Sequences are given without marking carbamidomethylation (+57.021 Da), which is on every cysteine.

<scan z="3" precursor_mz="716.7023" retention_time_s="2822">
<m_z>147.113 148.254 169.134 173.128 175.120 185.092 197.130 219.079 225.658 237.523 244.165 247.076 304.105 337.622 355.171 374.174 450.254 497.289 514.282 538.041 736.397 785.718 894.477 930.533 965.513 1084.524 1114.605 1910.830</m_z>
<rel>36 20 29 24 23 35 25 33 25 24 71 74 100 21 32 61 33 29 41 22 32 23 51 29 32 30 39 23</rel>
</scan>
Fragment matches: 147.113 is y1; 173.128 is y3^2; 736.397 is y6; 894.477 is y8; 965.513 is y9; 450.254 is b4; 1084.524 is b9; 355.171 is b6-17^2
Peptide call: RGHVFEETQVAGTPM(+15.99)FVVK
Confidence: 0.90
Modified residues: oxidation on M15 | Chemical formula: C96H150N26O28S | Calculated monoisotopic mass: 2147.0834 Da | Error: +0.8 ppm | Bond coverage: 7 of 18 | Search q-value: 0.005 | Source protein: Elongation factor 2 (EEF2, Q3SYU2) | Residues: 767-785 | Organism: Bos taurus | Observed mass: 2147.085 Da | Order not shown by the fragments: R1-V4, F5-Q9, G12-T13, P14-F16

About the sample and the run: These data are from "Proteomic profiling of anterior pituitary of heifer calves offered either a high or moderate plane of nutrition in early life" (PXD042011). Sample organism: Bos taurus. The sample: material: anterior pituitary; time: 21 weeks of age. Enzyme used for proteolysis: trypsin. MS/MS on Q Exactive HF, fragmentation by HCD.